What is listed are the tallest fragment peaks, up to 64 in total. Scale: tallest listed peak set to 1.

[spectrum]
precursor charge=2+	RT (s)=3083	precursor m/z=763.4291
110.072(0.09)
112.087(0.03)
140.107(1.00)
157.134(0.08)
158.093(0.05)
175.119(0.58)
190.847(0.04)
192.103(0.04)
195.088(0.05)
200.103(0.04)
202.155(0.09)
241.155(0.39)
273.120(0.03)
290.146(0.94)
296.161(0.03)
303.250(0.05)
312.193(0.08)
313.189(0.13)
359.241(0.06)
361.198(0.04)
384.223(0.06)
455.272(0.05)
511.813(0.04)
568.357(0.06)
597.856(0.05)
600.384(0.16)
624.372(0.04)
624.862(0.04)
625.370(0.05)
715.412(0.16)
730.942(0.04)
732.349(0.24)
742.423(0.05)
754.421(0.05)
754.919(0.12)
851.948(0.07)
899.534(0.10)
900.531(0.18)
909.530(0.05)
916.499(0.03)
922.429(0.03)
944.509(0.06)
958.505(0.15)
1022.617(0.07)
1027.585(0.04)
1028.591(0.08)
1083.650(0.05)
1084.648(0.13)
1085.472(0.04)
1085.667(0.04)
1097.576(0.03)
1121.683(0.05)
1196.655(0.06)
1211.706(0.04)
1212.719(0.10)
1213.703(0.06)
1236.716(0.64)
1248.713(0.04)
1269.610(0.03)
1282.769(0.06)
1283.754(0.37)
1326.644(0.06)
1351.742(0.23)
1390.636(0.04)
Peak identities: 290.146: y2; 1236.716: b10; 175.119: y1; 1351.742: b11; 958.505: y8; 313.189: b2; 754.919: precursor-NH3++; 157.134: a1; 1022.617: b8; 1196.655: y10-NH3; 568.357: b4; 455.272: b7++; 158.093: y1-NH3; 754.421: precursor-H2O++; 909.530: b7; 1121.683: b9; 511.813: b8++; 1097.576: y9-NH3; 296.161: b2-NH3; 273.120: y2-NH3; 112.087: Imm-R-NH3
Putative peptide: K[+56.0262]QVRPMLLVDDR
Certainty: strong, 90%
Alternative assignments: none
Precursor mass error: -0.6 ppm | Source protein: Haloacid dehalogenase-like hydrolase domain-containing protein 2 (HDHD2, Q9H0R4) | Residues: 86-97 | Taxon: Homo sapiens | Order not shown by the fragments: K1-Q2, V3-R4, P5-L7

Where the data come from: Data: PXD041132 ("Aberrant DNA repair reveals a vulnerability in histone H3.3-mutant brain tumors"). The specimen is from Homo sapiens. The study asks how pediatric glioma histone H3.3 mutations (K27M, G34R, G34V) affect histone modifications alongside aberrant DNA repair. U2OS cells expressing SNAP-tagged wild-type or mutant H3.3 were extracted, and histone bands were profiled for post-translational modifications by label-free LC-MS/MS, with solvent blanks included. Total extracts run on SDS-PAGE; histone and SNAP-H3.3 bands excised, propionylated, trypsin digested, C8 StageTip cleaned; C18 nanoLC 50-min gradient, Q Exactive HF DDA top10. Sample details: strain: U2OS; material: cells (histone gel bands from total extract). The sample was digested using trypsin. Fragmentation by HCD; spectra measured on Q Exactive HF.